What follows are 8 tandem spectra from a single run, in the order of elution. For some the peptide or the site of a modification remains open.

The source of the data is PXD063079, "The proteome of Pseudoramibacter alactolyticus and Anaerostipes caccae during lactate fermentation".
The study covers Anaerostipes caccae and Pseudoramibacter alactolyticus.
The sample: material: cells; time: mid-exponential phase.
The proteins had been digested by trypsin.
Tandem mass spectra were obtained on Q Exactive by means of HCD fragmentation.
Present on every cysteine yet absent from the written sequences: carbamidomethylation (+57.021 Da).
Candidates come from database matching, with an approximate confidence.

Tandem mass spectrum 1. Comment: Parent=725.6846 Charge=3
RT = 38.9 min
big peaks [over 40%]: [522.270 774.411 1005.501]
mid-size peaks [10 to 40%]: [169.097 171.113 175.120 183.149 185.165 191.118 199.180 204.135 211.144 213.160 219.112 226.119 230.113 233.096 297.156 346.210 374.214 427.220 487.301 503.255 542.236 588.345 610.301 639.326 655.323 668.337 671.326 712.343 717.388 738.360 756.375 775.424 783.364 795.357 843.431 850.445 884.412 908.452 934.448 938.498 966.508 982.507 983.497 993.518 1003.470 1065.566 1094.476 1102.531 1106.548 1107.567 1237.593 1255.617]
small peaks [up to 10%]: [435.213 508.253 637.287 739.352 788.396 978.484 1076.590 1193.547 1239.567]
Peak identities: 1237.593 is y12-H2O | 884.412 is y8 | 175.120 is y1 | 783.364 is y7 | 668.337 is y6 | 219.112 is b2 | 983.497 is y9 | 191.118 is a2 | 978.484 is y18^2
Candidate: FAMVGYHLGNTVTDSGYVSR with an M+1 precursor (fair)
Measured neutral mass: 2174.032 Da (M+1 peak)

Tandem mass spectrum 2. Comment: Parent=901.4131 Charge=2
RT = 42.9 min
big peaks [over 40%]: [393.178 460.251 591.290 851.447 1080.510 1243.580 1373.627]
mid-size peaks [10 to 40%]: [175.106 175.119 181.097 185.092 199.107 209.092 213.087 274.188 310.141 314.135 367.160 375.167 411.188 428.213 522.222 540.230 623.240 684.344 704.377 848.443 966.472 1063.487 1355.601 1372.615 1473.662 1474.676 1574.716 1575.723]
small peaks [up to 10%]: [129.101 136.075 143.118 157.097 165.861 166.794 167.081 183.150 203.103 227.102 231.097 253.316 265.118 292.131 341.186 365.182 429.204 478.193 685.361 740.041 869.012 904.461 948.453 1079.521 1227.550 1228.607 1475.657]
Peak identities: 1243.580 is y10 | 1080.510 is y9 | 591.290 is y5 | 851.447 is y7 | 1373.627 is y11 M+1 | 460.251 is y4 | 966.472 is y8 | 1474.676 is y12 M+1 | 1372.615 is y11 | 704.377 is y6 | 1473.662 is y12 | 274.188 is y2 | 1575.723 is y13 M+1 | 175.119 is y1 | 185.092 is internal-TT-H2O | 209.092 is b2-H2O | 199.107 is a2 | 540.230 is b5-H2O | 411.188 is b4-H2O | 1574.716 is y13 | 310.141 is b3-H2O | 175.106 is internal-TT-CO | 1355.601 is y11-NH3 | 213.087 is internal-TE-H2O | 1063.487 is y9-NH3 | 429.204 is b4 | 203.103 is internal-TT | 136.075 is immonium Y | 231.097 is internal-TE | 948.453 is y8-H2O | 227.102 is b2
Candidate: EPTTEYNDFIMGEVR with an M+1 precursor (firm)
Chemical formula: C78H117N19O28S | Protein: Pyruvate:ferredoxin oxidoreductase (nifJ, B0MBA7) | Residues: 1124-1138 | Measured neutral mass: 1800.812 Da (M+1 peak)

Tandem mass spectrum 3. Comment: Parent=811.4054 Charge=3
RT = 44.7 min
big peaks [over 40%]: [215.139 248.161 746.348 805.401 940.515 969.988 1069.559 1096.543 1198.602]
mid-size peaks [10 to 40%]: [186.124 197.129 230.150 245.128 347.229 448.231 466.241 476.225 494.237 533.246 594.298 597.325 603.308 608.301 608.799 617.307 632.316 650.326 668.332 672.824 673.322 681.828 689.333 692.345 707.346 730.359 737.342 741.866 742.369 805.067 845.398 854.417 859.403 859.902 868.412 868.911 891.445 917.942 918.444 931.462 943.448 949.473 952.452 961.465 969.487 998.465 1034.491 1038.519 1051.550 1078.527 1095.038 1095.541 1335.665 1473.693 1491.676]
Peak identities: 940.515 is y8 | 248.161 is y2 | 805.401 is prec-NH3^3 | 215.139 is a2 | 1198.602 is y10 | 1096.543 is b11 | 746.348 is b14^2 | 1069.559 is y9 | 969.988 is y17^2 M+1 | 805.067 is prec-H2O^3 | 1095.541 is y20^2 M+1 | 952.452 is b18-H2O^2 | 949.473 is b10 | 1078.527 is b11-H2O | 931.462 is b10-H2O | 737.342 is b14-H2O^2 | 681.828 is b13^2 | 597.325 is y5 | 494.237 is b5 | 969.487 is y17^2 | 868.911 is b16^2 M+1 | 668.332 is y11^2 | 632.316 is b7-H2O | 650.326 is b7 | 347.229 is y3 | 533.246 is b6-H2O | 730.359 is y20^3 | 918.444 is b17^2 M+1 | 859.902 is b16-H2O^2 M+1 | 476.225 is b5-H2O | 961.465 is b18^2 | 608.799 is b12-H2O^2 M+1 | 673.322 is b13-H2O^2 M+1 | 854.417 is y14-NH3^2 | 1335.665 is y11 | 707.346 is b8 | 608.301 is b12-H2O^2 | 466.241 is a5 | 672.824 is b13-H2O^2 | 617.307 is b12^2 | 1491.676 is b14 | 1051.550 is y9-H2O | 859.403 is b16-H2O^2 | 917.942 is b17^2 | 891.445 is y15^2 | 868.412 is b16^2 | 1095.038 is y20^2 | 230.150 is y2-H2O | 689.333 is b8-H2O | 742.369 is y12^2 M+1 | 245.128 is internal-PF | 741.866 is y12^2
Candidate: EIGGHGVGLEFHEEPFVSYVTK with an M+1 precursor (firm)
Chemical formula: C112H163N27O34 | Protein: Methionine aminopeptidase (map, B0MJD9) | Residues: 207-228 | Measured neutral mass: 2431.194 Da (M+1 peak)

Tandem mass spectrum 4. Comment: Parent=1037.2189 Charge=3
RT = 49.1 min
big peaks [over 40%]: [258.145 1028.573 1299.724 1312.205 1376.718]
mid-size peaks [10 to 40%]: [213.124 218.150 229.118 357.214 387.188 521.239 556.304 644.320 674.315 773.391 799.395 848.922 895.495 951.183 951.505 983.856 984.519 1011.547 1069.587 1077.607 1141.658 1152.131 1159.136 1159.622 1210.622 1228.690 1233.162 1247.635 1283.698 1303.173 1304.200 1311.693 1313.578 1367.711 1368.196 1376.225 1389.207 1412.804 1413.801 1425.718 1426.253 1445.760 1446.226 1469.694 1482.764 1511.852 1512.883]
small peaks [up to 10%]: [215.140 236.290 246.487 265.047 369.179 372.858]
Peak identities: 1028.573 is y9 | 258.145 is b3 | 1312.205 is y24^2 M+1 | 1299.724 is y12 | 1376.718 is y25^2 M+1 | 1413.801 is y13 M+1 | 1228.690 is y11 | 357.214 is b4 | 1412.804 is y13 | 1311.693 is y24^2 | 218.150 is y2 | 1011.547 is y9-NH3 | 1376.225 is y25^2 | 1367.711 is y25-NH3^2 | 1389.207 is b26^2 | 1159.136 is y21^2 | 1210.622 is b23^2 | 387.188 is internal-VEGT | 1141.658 is y10 | 773.391 is b8-H2O | 1303.173 is y24-NH3^2 | 983.856 is y27^3 | 1077.607 is y20^2 | 644.320 is b7 | 1445.760 is b27^2 | 229.118 is internal-VE
Candidate: SAVVEGTFYDKDGVQVIASIPSRDELLAK with an M+2 precursor (good)
Chemical formula: C138H223N35O46 | Protein: Large ribosomal subunit protein uL10 (rplJ, B0MHE3) | Residues: 109-137 | Measured neutral mass: 3108.635 Da (M+2 peak)

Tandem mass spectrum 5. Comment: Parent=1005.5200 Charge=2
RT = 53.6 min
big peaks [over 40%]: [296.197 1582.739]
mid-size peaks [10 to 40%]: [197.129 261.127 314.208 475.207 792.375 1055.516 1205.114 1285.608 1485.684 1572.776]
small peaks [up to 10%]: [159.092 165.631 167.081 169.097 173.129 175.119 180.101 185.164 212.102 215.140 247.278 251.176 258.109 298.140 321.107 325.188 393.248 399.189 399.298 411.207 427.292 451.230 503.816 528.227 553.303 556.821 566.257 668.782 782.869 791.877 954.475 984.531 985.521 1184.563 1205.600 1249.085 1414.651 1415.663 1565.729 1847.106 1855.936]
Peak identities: 1582.739 is y13 | 296.197 is b3-H2O | 197.129 is b2-H2O | 1055.516 is y8 | 1285.608 is y10 | 314.208 is b3 | 792.375 is y13^2 M+1 | 1485.684 is y12 | 791.877 is y13^2 | 399.298 is a4 | 451.230 is y3 | 1184.563 is y9 | 169.097 is internal-PA | 954.475 is y7 | 215.140 is b2 | 298.140 is internal-PAE | 1415.663 is y11 M+1 | 1414.651 is y11 | 399.189 is internal-PAET | 782.869 is y13-H2O^2 | 528.227 is internal-PAETE | 427.292 is b4 | 566.257 is y4 | 175.119 is y1
Candidate: LTVIPAETETFQIDFER with an M+1 precursor (firm)
Chemical formula: C91H141N21O30 | Protein: Aminotransferase (ANACAC_00060, B0M933) | Residues: 146-162 | Measured neutral mass: 2009.025 Da (M+1 peak)

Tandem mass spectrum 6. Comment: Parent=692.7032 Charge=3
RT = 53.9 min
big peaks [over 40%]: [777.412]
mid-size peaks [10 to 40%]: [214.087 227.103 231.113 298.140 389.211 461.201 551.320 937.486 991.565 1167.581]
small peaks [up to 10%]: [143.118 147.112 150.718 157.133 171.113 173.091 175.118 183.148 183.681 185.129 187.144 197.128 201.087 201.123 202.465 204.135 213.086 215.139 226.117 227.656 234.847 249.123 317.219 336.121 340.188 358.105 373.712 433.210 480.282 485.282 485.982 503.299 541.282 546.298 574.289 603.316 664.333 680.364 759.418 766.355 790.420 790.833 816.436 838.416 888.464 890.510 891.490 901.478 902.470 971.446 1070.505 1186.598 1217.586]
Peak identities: 777.412 is y7 | 298.140 is internal-PEA | 461.201 is internal-PEAY | 937.486 is b8 | 389.211 is y7^2 | 1167.581 is b10-H2O | 551.320 is y5 | 227.103 is internal-PE | 231.113 is internal-FT-H2O | 317.219 is y3 | 215.139 is internal-TI | 838.416 is b7 | 574.289 is internal-PEAYI | 204.135 is y2 | 480.282 is y4 | 680.364 is y6 | 890.510 is y8 | 197.128 is internal-TI-H2O | 503.299 is b4 | 143.118 is internal-IG-CO | 171.113 is internal-IG | 187.144 is internal-TI-CO | 336.121 is internal-YGD | 485.282 is b4-H2O | 340.188 is internal-IPE | 249.123 is internal-FT | 147.112 is y1 | 173.091 is internal-EA-CO | 201.087 is internal-EA
Candidate: FNKIYGDVFTIPEAYIGK with an M+1 precursor (firm)
Chemical formula: C100H147N21O27 | Protein: Tryptophan--tRNA ligase (trpS, B0MA28) | Residues: 181-198 | Measured neutral mass: 2075.088 Da (M+1 peak)

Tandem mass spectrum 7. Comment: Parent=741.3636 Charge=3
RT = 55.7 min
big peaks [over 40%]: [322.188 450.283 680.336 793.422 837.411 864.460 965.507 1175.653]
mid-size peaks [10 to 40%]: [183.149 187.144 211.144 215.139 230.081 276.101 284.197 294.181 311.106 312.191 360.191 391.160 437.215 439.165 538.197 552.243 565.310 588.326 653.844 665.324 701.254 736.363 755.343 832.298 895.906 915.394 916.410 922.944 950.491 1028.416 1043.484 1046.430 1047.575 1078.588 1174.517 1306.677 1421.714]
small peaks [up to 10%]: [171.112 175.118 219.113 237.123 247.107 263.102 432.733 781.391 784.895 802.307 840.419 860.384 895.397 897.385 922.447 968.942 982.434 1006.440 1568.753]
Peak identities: 965.507 is y8 | 680.336 is y5 | 1175.653 is y10 | 864.460 is y7 | 450.283 is y3 | 793.422 is y6 | 736.363 is b6-CH4SO | 294.181 is internal-PLT-H2O | 183.149 is internal-PL-CO | 915.394 is b7 | 1046.430 is b8 | 565.310 is y4 | 588.326 is y10^2 | 1078.588 is y9 | 187.144 is a2 | 276.101 is internal-M(ox)Q | 538.197 is internal-M(ox)QFD | 360.191 is b3-H2O | 311.106 is internal-YM(ox) | 215.139 is b2 | 653.844 is y11^2 | 211.144 is internal-PL | 312.191 is internal-PLT | 391.160 is internal-QFD | 1028.416 is b8-H2O | 922.944 is y15^2 M+1 | 1421.714 is y12 | 1306.677 is y11 | 439.165 is internal-YM(ox)Q | 263.102 is internal-FD | 840.419 is y14-NH3^2 | 897.385 is b7-H2O | 432.733 is y7^2 | 982.434 is b8-CH4SO | 784.895 is y13^2 | 922.447 is y15^2
Candidate: LTYM(ox)QFDMPLTAIDDFRK with an M+1 precursor (firm)
Chemical formula: C100H153N23O30S2 | Protein: GroES-like protein (ANACAC_00867, B0MBE0) | Residues: 375-392 | Measured neutral mass: 2221.069 Da (M+1 peak)

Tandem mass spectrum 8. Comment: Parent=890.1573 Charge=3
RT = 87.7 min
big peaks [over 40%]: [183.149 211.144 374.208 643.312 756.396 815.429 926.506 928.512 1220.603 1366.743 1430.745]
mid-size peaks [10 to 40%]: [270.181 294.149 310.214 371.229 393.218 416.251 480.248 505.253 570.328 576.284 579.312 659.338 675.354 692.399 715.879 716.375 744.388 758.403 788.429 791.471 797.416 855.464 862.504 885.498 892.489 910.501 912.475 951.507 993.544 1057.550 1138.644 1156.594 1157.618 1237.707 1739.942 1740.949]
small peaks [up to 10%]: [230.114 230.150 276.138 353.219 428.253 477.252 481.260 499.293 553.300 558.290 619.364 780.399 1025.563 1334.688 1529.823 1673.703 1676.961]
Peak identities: 1430.745 is y12 | 211.144 is internal-IP | 928.512 is b10 | 183.149 is internal-IP-CO | 756.396 is y6 | 926.506 is y8 | 643.312 is y5 | 1220.603 is y10 | 1366.743 is y12-CH4SO | 374.208 is internal-PLY | 815.429 is b9 | 855.464 is y7 | 480.248 is y4 | 1057.550 is y9 | 310.214 is internal-PIV | 797.416 is b9-H2O | 910.501 is b10-H2O | 294.149 is y2 | 675.354 is internal-PLYMAV | 579.312 is y5-CH4SO | 576.284 is internal-PLYMA | 1237.707 is b13 | 993.544 is y9-CH4SO | 716.375 is y12^2 M+1 | 270.181 is b3 | 791.471 is y7-CH4SO | 692.399 is y6-CH4SO | 1740.949 is y15 M+1 | 862.504 is y8-CH4SO | 570.328 is b6 | 416.251 is y4-CH4SO | 715.879 is y12^2 | 393.218 is y3 | 371.229 is b4 | 1739.942 is y15 | 744.388 is b8 | 1138.644 is b12 | 230.114 is internal-TQ | 1025.563 is b11 | 553.300 is b6-NH3 | 353.219 is b4-H2O | 499.293 is b5 | 1529.823 is y13 | 276.138 is y2-H2O | 230.150 is y2-CH4SO
Candidate: GLVTQASSAIPIVPLYMAVLYSVM(ox)K with an M+1 precursor (firm)
Chemical formula: C123H203N27O34S2 | Protein: Trans-2-enoyl-CoA reductase [NADH] (fabV, B0MCC2) | Residues: 271-295 | Measured neutral mass: 2667.450 Da (M+1 peak)